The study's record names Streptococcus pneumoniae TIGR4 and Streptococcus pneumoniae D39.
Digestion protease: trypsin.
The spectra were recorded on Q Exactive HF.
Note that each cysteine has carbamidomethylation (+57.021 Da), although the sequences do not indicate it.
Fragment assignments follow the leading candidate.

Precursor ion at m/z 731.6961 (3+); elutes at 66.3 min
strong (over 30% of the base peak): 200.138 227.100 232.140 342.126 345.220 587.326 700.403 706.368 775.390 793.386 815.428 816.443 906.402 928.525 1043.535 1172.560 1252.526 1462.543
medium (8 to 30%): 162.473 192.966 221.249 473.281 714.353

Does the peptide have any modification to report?
No modifications to list.

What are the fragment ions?
y2 at 232.140 | y3 at 345.220 | y4 at 473.281 | y5 at 587.326 | y6 at 700.403 | y7 at 815.428 | y8 at 928.525 | y9 at 1043.535 | y10 at 1172.560 | b7 at 706.368 | b8 at 793.386 | b8-H2O at 775.390 | b9-H2O at 906.402 | a2 at 200.138 | int. PE at 227.100 | int. PED at 342.126

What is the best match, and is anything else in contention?
NIAAHQASMPEDLDLNQIGR
Confidence: very strong

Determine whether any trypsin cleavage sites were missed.
No missed sites.